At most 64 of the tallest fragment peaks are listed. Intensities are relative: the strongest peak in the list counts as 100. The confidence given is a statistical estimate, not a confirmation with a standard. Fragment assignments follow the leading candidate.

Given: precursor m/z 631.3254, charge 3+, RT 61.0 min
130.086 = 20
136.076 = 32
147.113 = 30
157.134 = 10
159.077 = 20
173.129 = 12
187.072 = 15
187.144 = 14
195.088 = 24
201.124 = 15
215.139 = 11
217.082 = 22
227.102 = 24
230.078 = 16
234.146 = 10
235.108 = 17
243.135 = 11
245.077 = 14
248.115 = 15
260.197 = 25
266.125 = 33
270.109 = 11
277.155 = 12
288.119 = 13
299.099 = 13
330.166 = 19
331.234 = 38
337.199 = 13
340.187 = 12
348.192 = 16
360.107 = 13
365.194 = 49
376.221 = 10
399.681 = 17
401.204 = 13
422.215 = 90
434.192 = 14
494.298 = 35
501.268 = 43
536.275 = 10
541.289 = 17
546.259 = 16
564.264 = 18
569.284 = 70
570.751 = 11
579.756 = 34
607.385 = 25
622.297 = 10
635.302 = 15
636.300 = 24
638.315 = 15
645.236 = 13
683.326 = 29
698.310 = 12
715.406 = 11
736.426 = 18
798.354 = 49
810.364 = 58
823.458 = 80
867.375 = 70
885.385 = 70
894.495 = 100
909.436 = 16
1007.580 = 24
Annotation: 147.113 [y1]; 260.197 [y2]; 331.234 [y3]; 494.298 [y4]; 607.385 [y5]; 736.426 [y6]; 823.458 [y7]; 894.495 [y8]; 1007.580 [y9]; 195.088 [b2]; 266.125 [b3]; 365.194 [b4]; 422.215 [b5]; 569.284 [b6]; 683.326 [b7]; 798.354 [b8]; 399.681 [b8^2]; 885.385 [b9]; 130.086 [y1-17]; 248.115 [b3-18]; 867.375 [b9-18]; 434.192 [b9-18^2]; 337.199 [a4]; 541.289 [a6]; 159.077 [internal AS]; 173.129 [internal SL-28]; 201.124 [internal SL]; 215.139 [internal EL-28]; 217.082 [internal SE]; 230.078 [internal ND]; 235.108 [internal YA]; 243.135 [internal EL]; 270.109 [internal ASE-18]; 277.155 [internal LY]; 288.119 [internal ASE]; 330.166 [internal SEL]; 348.192 [internal LYA]; 401.204 [internal LASE]; 136.076 [Imm-Y]
Peptide candidates:
* HGAVGFNDSLASELYALK, probability 99%
Modified residues: none
Elemental formula: C85H130N22O27
Share of listed intensity explained: 73%
Bonds covered: 16 of 17
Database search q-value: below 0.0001
Residues the ladder does not order: H1-G2
Further peaks fit a co-eluting peptide: GEDEDVPELVGDFDAASK (3+), giving 187.072 [b2]; 234.146 [y2]; 376.221 [y4]; 638.315 [y6]; 645.236 [b6]; 810.364 [y8]; 909.436 [y9]

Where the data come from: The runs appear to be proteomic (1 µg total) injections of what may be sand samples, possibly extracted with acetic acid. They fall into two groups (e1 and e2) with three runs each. Digest: trypsin. Peptide fragmentation: HCD.